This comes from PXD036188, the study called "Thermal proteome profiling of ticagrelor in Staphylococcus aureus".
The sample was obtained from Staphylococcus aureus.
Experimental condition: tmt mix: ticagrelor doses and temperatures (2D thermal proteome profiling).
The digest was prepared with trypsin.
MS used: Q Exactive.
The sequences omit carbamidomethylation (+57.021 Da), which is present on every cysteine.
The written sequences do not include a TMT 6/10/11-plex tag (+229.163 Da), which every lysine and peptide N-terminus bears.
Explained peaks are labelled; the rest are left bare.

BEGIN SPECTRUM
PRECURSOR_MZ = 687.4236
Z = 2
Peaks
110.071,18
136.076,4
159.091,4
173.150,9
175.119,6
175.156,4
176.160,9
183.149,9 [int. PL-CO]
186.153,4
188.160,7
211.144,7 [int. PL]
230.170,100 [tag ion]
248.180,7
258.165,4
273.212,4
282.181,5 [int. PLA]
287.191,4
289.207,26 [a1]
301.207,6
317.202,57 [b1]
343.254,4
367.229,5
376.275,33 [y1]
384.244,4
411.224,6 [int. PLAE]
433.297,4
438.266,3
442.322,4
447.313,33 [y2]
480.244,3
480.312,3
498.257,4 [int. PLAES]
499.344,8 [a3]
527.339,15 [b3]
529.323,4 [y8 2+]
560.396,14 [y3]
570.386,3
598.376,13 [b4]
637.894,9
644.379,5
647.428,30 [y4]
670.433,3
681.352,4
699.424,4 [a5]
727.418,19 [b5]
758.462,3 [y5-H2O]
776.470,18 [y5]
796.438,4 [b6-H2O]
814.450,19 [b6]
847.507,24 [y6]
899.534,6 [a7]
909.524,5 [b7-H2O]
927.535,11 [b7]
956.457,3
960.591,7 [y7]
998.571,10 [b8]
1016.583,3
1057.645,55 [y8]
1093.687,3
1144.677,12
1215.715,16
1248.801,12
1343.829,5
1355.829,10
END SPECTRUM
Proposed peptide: SPLAESIAK 0.99
Backbone bonds with an ion: 8 of 8
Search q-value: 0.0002